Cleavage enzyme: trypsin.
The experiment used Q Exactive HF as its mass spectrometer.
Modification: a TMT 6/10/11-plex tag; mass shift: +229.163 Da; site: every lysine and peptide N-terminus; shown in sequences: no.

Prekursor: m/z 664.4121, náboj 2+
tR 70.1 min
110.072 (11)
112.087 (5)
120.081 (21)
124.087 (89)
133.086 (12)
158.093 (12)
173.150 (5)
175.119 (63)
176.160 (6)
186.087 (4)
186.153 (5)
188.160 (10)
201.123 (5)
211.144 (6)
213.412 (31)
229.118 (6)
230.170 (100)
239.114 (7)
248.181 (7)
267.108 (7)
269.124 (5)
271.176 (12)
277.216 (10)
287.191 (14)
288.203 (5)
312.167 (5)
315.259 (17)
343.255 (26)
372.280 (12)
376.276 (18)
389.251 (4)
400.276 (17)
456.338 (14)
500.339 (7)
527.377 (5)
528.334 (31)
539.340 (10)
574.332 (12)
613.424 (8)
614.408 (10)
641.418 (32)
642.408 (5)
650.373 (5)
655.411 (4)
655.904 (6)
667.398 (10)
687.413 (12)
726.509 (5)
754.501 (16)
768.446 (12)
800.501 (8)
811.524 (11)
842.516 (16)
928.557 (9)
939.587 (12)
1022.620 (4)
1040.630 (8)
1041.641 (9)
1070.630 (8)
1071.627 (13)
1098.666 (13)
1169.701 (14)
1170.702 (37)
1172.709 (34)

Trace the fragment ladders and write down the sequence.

The 2+ precursor ion, m/z 664.4121, has neutral mass 1326.810 Da.

With water plus a proton (19.018) as the starting point, the y ladder from the C-terminus reads:
y1 175.119: +156.101 = R
y2 288.203: +113.084 = L/I
y3 389.251: +101.048 = T
y5 574.332: +185.081 = a gap that may be A + N, or G + Q (this step gives no order)
y6 687.413: +113.081 = L/I
y7 800.501: +113.088 = L/I
y8 928.557: +128.056 = Q
y9 1041.641: +113.084 = L/I
Going from the last y ion to the whole peptide (MH+): 286.18 = G with the terminal +229.16

b series (read from the N-terminus; start 1.007, a proton):
b1 287.191: +286.184 = G with the terminal +229.16
b2 400.276: +113.085 = L/I
b3 528.334: +128.058 = Q
b4 641.418: +113.084 = L/I
b5 754.501: +113.083 = L/I
b6 811.524: +57.023 = G
b7 939.587: +128.063 = Q
b8 1040.630: +101.043 = T
(MH+ - H2O) less the final b ion: 269.18 = a gap that may be L/I + R (this step gives no order)

The match is GLQILGQTLR (calculated mass 1326.819 Da). Note that the steps do not separate L from I.

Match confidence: 0.99
Annotated peaks: 230.17: intact tag; 175.12: y1; 641.42: b4; 528.33: b3; 400.28: b2; 754.50: b5; 287.19: b1; 574.33: y5; 158.09: y1-NH3; 372.28: a2; 271.18: y2-NH3; 687.41: y6; 939.59: b7; 811.52: b6; 928.56: y8; 1041.64: y9; 1040.63: b8; 800.50: y7; 613.42: a4; 500.34: a3; 655.90: precursor-NH3²⁺; 112.09: R-NH3 immonium; 288.20: y2; 726.51: a5; 389.25: y3; 1022.62: b8-H2O; 655.41: precursor-H2O²⁺